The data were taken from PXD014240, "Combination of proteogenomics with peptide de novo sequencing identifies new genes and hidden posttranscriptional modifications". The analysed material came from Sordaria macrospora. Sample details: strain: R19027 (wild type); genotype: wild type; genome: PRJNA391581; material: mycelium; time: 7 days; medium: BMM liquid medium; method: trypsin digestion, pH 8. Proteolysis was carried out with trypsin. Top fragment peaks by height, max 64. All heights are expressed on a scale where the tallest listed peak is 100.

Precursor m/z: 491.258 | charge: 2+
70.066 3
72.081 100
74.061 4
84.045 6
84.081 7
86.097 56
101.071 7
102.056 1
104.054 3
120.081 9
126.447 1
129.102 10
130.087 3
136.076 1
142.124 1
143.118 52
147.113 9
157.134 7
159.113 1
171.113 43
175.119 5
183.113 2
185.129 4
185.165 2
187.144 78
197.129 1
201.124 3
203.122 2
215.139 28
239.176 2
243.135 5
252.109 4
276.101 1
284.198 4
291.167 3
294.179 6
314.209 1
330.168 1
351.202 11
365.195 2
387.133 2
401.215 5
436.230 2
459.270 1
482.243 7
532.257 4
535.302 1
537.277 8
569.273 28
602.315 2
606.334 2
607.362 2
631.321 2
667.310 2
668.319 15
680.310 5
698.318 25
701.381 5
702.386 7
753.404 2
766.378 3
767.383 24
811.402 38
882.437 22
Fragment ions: y1 +K (147.113); y2 +F (294.179); y3 +G (351.202); y4 +M (482.243); y5 +S (569.273); y6 +E (698.318); y7 +L (811.402); y8 +A (882.437); b2 +VA (171.113); b3 +L (284.198); y1-H2O (129.102); y1-NH3 (130.087); y6-H2O (680.310); a2 (143.118); internal AL-CO (157.134); internal AL (185.129); internal LE-CO (215.139); internal LE (243.135); internal SMG (276.101); internal LES (330.168); immonium V (72.081); immonium E-H2O (84.045); immonium K-NH3 (84.081); immonium L/I (86.097); immonium E (102.056); immonium M (104.054); immonium F (120.081)
Proposed peptide: VALESMGFK (high)
PTMs: none
Chemical formula: C44H72N10O13S
Calculated mass: 980.5001 Da
Explained intensity: 70%
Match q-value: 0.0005
Protein match: Catalase-peroxidase (katG, A0A8S8ZXI8)
Protein's organism: Sordaria macrospora
Precursor neutral mass: 980.501 Da